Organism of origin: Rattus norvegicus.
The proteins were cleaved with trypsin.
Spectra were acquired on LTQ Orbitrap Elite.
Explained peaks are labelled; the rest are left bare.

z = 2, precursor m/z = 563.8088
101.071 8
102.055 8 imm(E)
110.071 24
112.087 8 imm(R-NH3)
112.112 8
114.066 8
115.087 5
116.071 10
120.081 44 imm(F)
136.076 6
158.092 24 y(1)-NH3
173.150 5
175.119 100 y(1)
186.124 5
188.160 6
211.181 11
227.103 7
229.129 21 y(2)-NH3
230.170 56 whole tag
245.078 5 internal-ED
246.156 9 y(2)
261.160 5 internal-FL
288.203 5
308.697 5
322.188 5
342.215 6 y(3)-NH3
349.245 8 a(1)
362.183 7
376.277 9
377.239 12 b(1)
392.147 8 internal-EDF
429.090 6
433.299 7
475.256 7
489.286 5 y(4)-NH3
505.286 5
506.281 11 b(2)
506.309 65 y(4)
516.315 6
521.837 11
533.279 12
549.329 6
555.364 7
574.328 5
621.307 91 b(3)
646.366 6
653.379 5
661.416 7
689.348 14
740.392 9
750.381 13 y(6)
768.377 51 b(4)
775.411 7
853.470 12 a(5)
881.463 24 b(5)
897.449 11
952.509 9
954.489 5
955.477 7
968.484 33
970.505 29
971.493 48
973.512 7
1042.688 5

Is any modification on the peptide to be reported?
The answer is yes: a TMT 6/10/11-plex tag on the N-terminus.

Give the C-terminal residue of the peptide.
Arginine, written R.

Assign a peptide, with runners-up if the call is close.
1) [+229.1629]-FEDFLAR (99%)